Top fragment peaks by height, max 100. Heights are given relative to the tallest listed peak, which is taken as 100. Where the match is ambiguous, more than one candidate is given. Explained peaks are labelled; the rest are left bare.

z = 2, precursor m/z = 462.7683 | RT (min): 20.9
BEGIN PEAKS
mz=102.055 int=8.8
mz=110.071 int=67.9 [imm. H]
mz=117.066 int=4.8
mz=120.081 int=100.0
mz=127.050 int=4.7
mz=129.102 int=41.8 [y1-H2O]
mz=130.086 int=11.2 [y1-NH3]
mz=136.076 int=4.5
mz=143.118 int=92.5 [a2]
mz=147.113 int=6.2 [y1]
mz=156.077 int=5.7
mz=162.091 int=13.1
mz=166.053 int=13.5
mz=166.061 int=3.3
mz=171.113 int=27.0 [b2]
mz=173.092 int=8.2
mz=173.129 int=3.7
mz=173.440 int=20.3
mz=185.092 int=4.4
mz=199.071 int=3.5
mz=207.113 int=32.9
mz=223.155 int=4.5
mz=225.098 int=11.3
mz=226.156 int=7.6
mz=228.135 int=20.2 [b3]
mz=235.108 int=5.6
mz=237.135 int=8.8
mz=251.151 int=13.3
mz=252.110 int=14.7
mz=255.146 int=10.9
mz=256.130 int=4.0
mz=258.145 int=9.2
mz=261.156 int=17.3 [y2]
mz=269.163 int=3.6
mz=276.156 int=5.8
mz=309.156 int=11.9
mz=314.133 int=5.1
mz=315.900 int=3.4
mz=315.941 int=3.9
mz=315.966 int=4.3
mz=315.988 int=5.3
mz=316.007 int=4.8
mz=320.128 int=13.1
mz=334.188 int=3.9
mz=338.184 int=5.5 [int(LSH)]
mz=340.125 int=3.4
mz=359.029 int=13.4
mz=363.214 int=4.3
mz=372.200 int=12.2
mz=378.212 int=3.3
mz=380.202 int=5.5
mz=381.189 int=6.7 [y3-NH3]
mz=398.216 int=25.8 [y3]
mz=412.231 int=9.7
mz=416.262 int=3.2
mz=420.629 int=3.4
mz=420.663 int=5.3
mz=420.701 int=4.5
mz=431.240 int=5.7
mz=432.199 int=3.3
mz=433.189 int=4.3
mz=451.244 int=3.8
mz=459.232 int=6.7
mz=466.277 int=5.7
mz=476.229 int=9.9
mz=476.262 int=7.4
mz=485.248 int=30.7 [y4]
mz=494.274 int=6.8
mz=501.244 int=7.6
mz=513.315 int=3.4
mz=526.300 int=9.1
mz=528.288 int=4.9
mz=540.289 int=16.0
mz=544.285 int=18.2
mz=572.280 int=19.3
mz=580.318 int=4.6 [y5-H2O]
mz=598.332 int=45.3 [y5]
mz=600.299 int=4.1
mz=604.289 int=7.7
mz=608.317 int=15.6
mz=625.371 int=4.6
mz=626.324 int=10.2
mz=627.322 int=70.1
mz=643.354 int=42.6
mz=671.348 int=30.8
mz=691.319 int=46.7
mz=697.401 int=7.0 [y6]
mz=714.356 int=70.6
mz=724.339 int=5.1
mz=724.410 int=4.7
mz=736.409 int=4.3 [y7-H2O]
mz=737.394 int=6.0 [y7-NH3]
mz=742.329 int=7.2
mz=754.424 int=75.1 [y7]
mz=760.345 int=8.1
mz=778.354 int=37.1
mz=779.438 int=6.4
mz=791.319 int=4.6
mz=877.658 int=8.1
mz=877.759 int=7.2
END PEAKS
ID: AVGVLSHNK [0.99]
Mods: none | Theoretical neutral mass: 923.5189 Da | Error: +3.4 ppm | Explained intensity: 34% | Cleavages seen: 7 of 8 | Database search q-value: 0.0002 | Protein match: KAT8 regulatory NSL complex subunit 3 (KANSL3, Q9P2N6) | Neutral mass: 923.522 Da | Order taken from the database: A1-V2

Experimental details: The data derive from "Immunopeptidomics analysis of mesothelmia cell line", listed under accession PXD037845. Sample: Homo sapiens. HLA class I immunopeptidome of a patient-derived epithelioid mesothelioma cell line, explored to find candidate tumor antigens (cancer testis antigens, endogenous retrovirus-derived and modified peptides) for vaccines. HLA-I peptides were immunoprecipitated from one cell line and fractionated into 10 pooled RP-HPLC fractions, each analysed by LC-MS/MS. The peptides were measured without protease digestion. MS instrument: Orbitrap Fusion.